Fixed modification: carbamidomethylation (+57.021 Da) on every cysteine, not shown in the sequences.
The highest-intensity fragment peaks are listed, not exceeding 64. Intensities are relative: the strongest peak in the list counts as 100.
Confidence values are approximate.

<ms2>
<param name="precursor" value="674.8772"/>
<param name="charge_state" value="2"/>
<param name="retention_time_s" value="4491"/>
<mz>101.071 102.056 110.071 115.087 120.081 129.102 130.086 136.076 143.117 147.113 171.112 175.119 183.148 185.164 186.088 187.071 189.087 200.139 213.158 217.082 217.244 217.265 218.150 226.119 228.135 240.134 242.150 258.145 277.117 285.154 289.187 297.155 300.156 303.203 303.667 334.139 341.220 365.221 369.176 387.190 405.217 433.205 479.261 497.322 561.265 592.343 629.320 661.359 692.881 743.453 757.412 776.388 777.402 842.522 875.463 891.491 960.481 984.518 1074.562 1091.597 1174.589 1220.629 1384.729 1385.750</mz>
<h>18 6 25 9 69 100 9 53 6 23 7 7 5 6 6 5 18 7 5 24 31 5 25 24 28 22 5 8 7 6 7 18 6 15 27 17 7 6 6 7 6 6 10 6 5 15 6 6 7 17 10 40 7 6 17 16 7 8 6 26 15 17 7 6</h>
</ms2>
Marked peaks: 147.113: y(1) | 218.150: y(2) | 365.221: y(3) | 479.261: y(4) | 592.343: y(5) | 891.491: y(8) | 1091.597: y(10) | 258.145: b(2) | 757.412: b(7) | 984.518: b(9) | 129.102: y(1)-H2O | 130.086: y(1)-NH3 | 200.139: y(2)-H2O | 240.134: b(2)-H2O | 300.156: LDA internal | 341.220: ILN internal | 387.190: SLDA internal | 102.056: imm E | 120.081: imm F
Putative peptide: KESLDAILNFAK
Estimated confidence: 0.99
Also possible: none close
Molecular formula: C61H101N15O19 | Theoretical neutral mass: 1347.7398 Da | Error: +0.0 ppm | Share of listed intensity explained: 39% | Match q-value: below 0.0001 | Source protein: Protein translocase subunit SecA (secA, Q8DSF0) | Protein positions: 651-662 | Protein's organism: Streptococcus mutans | Observed mass: 1347.740 Da

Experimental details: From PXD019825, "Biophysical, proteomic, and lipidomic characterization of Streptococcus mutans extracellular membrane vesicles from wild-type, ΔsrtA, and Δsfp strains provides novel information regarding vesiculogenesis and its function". The sample derives from Streptococcus mutans serotype C. Experimental condition: material: cytoplasmic membrane; medium: Terleckyj defined medium; genotype: wild type. The protease here was trypsin. The measurements were made on Q Exactive HF.